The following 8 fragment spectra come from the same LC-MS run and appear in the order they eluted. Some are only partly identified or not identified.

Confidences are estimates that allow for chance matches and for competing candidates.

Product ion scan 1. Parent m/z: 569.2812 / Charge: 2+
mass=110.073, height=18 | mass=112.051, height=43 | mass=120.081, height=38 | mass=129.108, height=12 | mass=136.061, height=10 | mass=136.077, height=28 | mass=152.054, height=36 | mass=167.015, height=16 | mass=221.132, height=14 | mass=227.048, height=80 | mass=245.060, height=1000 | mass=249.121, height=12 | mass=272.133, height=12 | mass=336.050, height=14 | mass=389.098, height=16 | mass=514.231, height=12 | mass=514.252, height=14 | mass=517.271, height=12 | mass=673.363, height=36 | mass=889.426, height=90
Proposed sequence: FTSEGVENVR
Conf.: 0.90
Alternatives: none close
Modified residues: none; Chemical formula: C48H76N14O18; Intensity explained: 13%; Backbone bonds with an ion: 3 of 9; Precursor neutral mass: 1136.548 Da; Stretches of unproven order: F1-T2, S3-E4, G5-V6, E7-R10
Assigned peaks: 517.271 = y4, 673.363 = y6, 889.426 = y8, 249.121 = b2, 221.132 = a2, 120.081 = imm F

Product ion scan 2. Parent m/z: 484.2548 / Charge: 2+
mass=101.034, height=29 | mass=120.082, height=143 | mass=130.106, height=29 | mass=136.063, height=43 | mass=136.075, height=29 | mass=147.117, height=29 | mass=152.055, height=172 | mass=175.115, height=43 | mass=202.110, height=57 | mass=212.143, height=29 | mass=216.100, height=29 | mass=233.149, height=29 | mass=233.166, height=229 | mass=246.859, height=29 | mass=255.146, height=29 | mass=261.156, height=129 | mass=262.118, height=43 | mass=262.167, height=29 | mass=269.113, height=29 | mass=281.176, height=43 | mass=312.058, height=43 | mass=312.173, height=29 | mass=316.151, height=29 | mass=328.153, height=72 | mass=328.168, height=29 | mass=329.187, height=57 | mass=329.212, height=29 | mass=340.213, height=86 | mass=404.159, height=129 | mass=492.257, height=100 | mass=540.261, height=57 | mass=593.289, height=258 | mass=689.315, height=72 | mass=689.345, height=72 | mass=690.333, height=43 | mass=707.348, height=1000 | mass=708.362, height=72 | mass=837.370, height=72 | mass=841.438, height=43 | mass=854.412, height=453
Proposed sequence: IFNTYGPR
Conf.: 0.95
Alternatives: none close
Modified residues: none; Chemical formula: C45H66N12O12; Intensity explained: 71%; Backbone bonds with an ion: 6 of 7; Precursor neutral mass: 966.495 Da; Stretches of unproven order: G6-P7
Assigned peaks: 175.115 = y1, 329.187 = y3, 492.257 = y4, 593.289 = y5, 707.348 = y6, 854.412 = y7, 261.156 = b2, 255.146 = y2-NH3, 312.173 = y3-NH3, 689.345 = y6-H2O, 690.333 = y6-NH3, 837.370 = y7-NH3, 233.166 = a2, 262.118 = FN internal, 120.082 = imm F, 136.075 = imm Y, 708.362 = y6 isotope

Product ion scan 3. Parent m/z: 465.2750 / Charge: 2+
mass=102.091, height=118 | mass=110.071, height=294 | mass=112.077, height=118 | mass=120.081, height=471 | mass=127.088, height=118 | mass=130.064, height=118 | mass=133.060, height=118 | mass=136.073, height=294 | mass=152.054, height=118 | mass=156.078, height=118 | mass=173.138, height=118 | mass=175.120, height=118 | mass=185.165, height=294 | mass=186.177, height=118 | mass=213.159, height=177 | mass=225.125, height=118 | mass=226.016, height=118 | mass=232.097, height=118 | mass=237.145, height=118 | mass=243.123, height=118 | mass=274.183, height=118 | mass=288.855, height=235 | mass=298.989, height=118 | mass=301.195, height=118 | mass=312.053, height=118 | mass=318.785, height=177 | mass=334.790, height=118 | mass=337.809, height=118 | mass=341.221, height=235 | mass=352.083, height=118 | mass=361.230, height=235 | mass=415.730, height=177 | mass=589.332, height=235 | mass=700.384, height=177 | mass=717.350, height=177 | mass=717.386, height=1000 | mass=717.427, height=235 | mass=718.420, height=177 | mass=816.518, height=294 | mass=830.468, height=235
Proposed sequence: VLQLDSVR
Conf.: 0.90
Alternatives: none close
Modified residues: none; Chemical formula: C40H72N12O13; Intensity explained: 39%; Backbone bonds with an ion: 6 of 7; Precursor neutral mass: 928.535 Da; Stretches of unproven order: L4-D5
Assigned peaks: 175.120 = y1, 274.183 = y2, 361.230 = y3, 589.332 = y5, 717.386 = y6, 830.468 = y7, 415.730 = y7++, 213.159 = b2, 341.221 = b3, 700.384 = y6-NH3, 185.165 = a2

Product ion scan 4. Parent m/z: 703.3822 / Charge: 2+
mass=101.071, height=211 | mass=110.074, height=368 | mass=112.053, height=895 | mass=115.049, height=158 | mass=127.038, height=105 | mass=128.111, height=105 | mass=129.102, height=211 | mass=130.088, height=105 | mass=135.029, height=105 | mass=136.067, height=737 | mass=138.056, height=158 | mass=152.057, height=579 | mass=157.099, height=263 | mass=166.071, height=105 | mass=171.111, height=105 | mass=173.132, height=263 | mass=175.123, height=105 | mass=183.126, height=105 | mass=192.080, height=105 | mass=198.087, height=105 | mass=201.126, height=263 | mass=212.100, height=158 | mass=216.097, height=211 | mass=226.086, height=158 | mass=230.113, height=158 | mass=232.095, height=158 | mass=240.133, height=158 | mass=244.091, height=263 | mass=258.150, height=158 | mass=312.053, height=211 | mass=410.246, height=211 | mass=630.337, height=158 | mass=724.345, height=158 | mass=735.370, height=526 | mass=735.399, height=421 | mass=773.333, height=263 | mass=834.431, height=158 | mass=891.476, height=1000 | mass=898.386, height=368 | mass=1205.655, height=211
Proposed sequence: TVTNVGVPNSVYR
Conf.: 0.90
Alternatives: none close
Modified residues: none; Chemical formula: C61H100N18O20; Intensity explained: 25%; Backbone bonds with an ion: 5 of 12; Precursor neutral mass: 1404.750 Da; Stretches of unproven order: T1-V2, T3-V5, P8-Y12
Assigned peaks: 175.123 = y1, 735.370 = y6, 834.431 = y7, 891.476 = y8, 1205.655 = y11, 201.126 = b2, 173.132 = a2

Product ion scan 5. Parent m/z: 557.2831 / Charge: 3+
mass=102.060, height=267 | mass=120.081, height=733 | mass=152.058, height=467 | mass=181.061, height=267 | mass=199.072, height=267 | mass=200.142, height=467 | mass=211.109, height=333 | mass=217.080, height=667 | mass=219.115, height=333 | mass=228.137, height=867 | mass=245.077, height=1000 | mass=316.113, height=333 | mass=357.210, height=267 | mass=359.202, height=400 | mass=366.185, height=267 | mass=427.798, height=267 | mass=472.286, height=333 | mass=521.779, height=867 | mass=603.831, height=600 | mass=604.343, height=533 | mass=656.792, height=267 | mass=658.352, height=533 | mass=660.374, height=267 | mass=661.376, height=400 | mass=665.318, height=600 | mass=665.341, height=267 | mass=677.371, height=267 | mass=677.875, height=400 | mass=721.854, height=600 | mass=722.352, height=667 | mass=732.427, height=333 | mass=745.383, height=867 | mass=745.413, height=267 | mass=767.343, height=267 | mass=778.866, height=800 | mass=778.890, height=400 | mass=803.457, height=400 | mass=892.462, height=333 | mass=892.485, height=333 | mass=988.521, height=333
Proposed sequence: INLGENHFSGEISPR
Conf.: 0.98
Alternatives: none close
Modified residues: none; Chemical formula: C72H112N22O24; Intensity explained: 43%; Backbone bonds with an ion: 8 of 14; Protein: Protein kinase domain-containing protein (F8388_000656, A0A7J6HDE9); Precursor neutral mass: 1668.827 Da; Stretches of unproven order: G4-H7, G10-E11, S13-R15
Assigned peaks: 359.202 = y3, 472.286 = y4, 658.352 = y6, 745.383 = y7, 892.462 = y8, 665.318 = y12++, 721.854 = y13++, 778.866 = y14++, 228.137 = b2, 656.792 = y12-NH3++, 211.109 = b2-NH3, 200.142 = a2, 120.081 = imm F, 722.352 = y13++ isotope

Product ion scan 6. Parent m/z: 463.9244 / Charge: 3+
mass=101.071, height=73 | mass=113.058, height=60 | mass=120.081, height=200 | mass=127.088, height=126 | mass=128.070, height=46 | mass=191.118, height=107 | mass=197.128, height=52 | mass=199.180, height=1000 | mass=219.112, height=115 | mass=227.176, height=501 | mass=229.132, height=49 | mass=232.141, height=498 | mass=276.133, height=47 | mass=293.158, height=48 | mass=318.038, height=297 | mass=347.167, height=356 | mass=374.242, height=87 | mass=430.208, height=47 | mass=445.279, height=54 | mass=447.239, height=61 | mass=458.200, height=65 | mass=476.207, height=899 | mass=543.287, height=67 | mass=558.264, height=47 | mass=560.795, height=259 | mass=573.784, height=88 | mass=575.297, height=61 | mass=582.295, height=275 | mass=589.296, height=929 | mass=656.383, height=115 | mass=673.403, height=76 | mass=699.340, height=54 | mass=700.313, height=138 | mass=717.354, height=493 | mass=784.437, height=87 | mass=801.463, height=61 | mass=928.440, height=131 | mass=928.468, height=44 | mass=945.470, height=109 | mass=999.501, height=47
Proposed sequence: AFGAEIVLTDPEK
Conf.: 0.35
Alternatives: none close
Precursor neutral mass: 1388.751 Da
Assigned peaks: 219.112 = b2, 276.133 = b3, 347.167 = b4, 476.207 = b5, 589.296 = b6, 801.463 = b8, 458.200 = b5-H2O, 999.501 = b10-H2O, 191.118 = a2, 120.081 = imm F

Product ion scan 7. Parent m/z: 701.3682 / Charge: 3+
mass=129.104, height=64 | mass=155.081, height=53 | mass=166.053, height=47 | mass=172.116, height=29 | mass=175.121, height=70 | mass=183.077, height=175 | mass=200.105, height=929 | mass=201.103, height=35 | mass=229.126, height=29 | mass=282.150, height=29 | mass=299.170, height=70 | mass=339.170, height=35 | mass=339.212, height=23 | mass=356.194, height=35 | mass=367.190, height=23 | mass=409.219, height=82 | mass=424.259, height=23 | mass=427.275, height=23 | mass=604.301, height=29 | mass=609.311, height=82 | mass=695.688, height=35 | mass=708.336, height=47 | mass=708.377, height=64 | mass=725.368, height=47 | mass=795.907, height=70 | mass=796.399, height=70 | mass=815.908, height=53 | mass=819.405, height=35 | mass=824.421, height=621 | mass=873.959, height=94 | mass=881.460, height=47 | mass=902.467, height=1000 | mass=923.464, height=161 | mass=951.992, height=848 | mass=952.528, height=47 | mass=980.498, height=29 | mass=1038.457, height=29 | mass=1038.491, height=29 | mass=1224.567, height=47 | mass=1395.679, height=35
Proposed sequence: AQVGVGPIRWDNTVAEYAR
Conf.: 0.99
Alternatives: none close
Modified residues: none; Chemical formula: C93H144N28O28; Intensity explained: 88%; Backbone bonds with an ion: 12 of 18; Protein: SCP domain-containing protein (LOC115704466, A0A7J6GL67); Precursor neutral mass: 2101.083 Da; Stretches of unproven order: A1-Q2, P7-R9, N12-T13, A15-E16, Y17-A18
Assigned peaks: 175.121 = y1, 409.219 = y3, 609.311 = y5, 708.377 = y6, 923.464 = y8, 1038.491 = y9, 1224.567 = y10, 795.907 = y13++, 824.421 = y14++, 873.959 = y15++, 902.467 = y16++, 951.992 = y17++, 200.105 = b2, 299.170 = b3, 356.194 = b4, 229.126 = y2-NH3, 815.908 = y14-NH3++, 183.077 = b2-NH3, 282.150 = b3-NH3, 339.170 = b4-NH3, 695.688 = prec-NH3+++, 155.081 = GP internal, 796.399 = y13++ isotope

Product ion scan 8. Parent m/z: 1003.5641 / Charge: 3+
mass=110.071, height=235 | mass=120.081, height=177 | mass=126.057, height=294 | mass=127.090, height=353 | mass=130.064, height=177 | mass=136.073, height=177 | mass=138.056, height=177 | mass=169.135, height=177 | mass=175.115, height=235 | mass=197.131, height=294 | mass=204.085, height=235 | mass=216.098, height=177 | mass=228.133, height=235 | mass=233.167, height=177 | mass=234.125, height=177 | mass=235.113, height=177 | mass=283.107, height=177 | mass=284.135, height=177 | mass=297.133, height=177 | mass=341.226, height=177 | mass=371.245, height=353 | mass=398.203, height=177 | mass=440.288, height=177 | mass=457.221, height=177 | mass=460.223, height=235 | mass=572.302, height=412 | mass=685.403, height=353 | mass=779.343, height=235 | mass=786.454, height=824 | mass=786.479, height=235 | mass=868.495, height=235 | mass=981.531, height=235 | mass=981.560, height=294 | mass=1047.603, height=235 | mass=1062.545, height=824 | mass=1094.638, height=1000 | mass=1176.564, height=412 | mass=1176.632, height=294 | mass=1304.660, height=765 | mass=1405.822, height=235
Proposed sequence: VQLVQYHILPTLVSLQNFETLSNPVR
Conf.: 0.99
Alternatives: none close
Modified residues: none; Chemical formula: C138H222N36O39; Intensity explained: 66%; Backbone bonds with an ion: 16 of 25; Precursor neutral mass: 3007.670 Da; Stretches of unproven order: V1-Q2, Q5-H7, P10-L12, V13-L15, S22-N23, P24-V25
Assigned peaks: 175.115 = y1, 371.245 = y3, 572.302 = y5, 685.403 = y6, 786.454 = y7, 1062.545 = y9, 1176.632 = y10, 1304.660 = y11, 228.133 = b2, 341.226 = b3, 440.288 = b4, 868.495 = b7, 981.560 = b8, 1094.638 = b9, 1405.822 = b12, 1047.603 = b18++, 169.135 = PV-CO internal, 197.131 = PV internal, 398.203 = SNPV internal, 110.071 = imm H, 120.081 = imm F, 136.073 = imm Y

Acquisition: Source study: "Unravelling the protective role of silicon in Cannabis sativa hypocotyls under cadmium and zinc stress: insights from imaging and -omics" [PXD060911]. Sample: Cannabis sativa. The study asks how cadmium and zinc stress affect bast fibre formation in young hemp hypocotyls, and whether silicon protects against them. Plants were grown as control, silicon alone, cadmium, cadmium plus silicon, zinc, and zinc plus silicon, with 4 biological replicates each. Hypocotyl cell wall proteins were extracted in fractions and analysed by proteomics alongside microscopy. About 50 mg hypocotyl lysed (PreOmics iST), homogenized, sequentially extracted into 3 cell wall protein fractions, Bradford quantified, 50 µg digested (iST); nanoLC (Eksigent NanoLC-425) coupled to TripleTOF 6600+. Experimental condition: material: hypocotyl; treatment: control. The digestion used trypsin. The mass spectrometer used was TripleTOF 6600, with CID as the fragmentation method.